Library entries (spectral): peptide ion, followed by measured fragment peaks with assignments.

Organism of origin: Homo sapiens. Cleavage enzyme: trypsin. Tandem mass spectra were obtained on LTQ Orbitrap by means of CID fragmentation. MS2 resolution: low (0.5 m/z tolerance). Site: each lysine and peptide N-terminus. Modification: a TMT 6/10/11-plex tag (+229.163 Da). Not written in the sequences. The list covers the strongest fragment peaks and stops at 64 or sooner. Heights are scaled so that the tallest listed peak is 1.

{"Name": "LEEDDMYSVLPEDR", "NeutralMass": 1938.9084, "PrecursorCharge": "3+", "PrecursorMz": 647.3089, "msms": [[1196.48, 0.03], [1195.50, 0.08], [1194.53, 0.10], [1137.75, 0.03], [1136.62, 0.03], [1126.40, 0.02, "b7+i"], [1125.34, 0.03, "b7"], [963.62, 0.13], [962.32, 0.19, "b6"], [892.79, 0.04], [892.08, 0.10], [884.61, 0.02], [832.49, 0.02], [831.26, 0.06, "b5"], [824.50, 0.02], [816.48, 0.06, "y7+i"], [815.34, 0.09, "y7"], [774.39, 0.02], [762.44, 0.04], [761.66, 0.02], [748.10, 0.03], [745.77, 0.02], [731.12, 0.02], [729.90, 0.02], [728.22, 0.06, "y6"], [718.50, 0.04], [715.28, 0.02], [713.16, 1.00, "b10(2+)"], [704.58, 0.02], [697.80, 0.02], [693.79, 0.04], [684.79, 0.02], [677.17, 0.02], [669.13, 0.02], [656.63, 0.30, "b9(2+)"], [641.62, 0.11], [639.08, 0.06], [638.38, 0.10], [635.99, 0.03], [634.28, 0.03], [633.56, 0.04], [630.46, 0.20], [629.20, 0.39, "y5"], [622.30, 0.04], [615.54, 0.02], [607.28, 0.09], [606.42, 0.03], [598.47, 0.16], [597.72, 0.16, "b8-H2O(2+)"], [588.79, 0.05], [564.02, 0.11], [563.07, 0.05], [540.72, 0.02], [518.17, 0.04], [517.21, 0.14, "y4+i"], [516.25, 0.61, "y4"], [489.89, 0.04, "y8(2+)"], [481.63, 0.03], [471.15, 0.02], [463.21, 0.02], [408.52, 0.02], [376.18, 0.05], [343.20, 0.02, "b1"], [230.11, 0.02]]}
P(correct): 0.99